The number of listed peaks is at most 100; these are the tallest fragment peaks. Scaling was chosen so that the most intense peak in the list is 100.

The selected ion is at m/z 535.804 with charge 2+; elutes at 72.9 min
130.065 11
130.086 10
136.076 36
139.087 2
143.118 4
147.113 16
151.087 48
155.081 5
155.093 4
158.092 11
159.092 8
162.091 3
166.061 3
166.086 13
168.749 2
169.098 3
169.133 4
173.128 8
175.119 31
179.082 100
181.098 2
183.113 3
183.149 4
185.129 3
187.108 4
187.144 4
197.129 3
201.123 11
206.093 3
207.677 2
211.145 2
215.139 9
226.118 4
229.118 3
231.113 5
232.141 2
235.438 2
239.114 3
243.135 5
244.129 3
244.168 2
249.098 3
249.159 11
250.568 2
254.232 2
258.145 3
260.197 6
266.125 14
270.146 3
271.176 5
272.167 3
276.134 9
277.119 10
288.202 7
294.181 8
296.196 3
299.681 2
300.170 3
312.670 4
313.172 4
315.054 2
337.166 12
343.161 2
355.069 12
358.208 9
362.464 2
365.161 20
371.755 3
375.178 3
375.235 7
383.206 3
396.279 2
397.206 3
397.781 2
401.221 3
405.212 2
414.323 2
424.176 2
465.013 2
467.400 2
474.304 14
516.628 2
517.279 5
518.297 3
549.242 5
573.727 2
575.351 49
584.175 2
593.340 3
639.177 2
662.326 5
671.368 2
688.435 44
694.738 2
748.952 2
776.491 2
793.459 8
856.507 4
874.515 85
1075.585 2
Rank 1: [Acetyl]-PGWLTVSLR
Certainty: 99%
Molecular formula: C50H79N13O13; Calculated mass: 1069.5920 Da; Bonds covered: 7 of 8; Protein: Delta(24)-sterol reductase (DHCR24, Q15392); Residues: 95-103; Species: Homo sapiens; Precursor neutral mass: 1069.593 Da; Residues whose order the peaks leave open: P1-G2
Labelled peaks: {"y1": 175.119, "y2": 288.202, "y3": 375.235, "y4": 474.304, "y5": 575.351, "y6": 688.435, "y7": 874.515, "y1-NH3": 158.092, "y2-NH3": 271.176, "y3-NH3": 358.208, "y7-H2O": 856.507, "b2-H2O": 179.082, "b3-H2O": 365.161, "a2": 169.098, "int. TV-CO": 173.128, "int. TV-H2O": 183.113, "int. VS": 187.108, "int. LT-CO": 187.144, "int. LT-H2O": 197.129, "int. TV": 201.123, "int. LT": 215.139, "int. WL": 300.170, "int. WLT-H2O": 383.206, "int. WLT": 401.221, "Imm-W": 159.092}

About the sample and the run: Sample source (organism): Homo sapiens. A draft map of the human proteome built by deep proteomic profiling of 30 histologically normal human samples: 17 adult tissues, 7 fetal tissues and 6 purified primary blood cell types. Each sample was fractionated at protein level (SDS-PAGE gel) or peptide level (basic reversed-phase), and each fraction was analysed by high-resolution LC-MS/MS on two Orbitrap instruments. Sample details: clinical group: histologically normal; time: fetal; material: ovary; extract: SDS-PAGE gel protein fractionation; method: gel fractionation, LTQ Orbitrap Velos; fraction: 14. Cleavage enzyme: trypsin. Frag. method: HCD.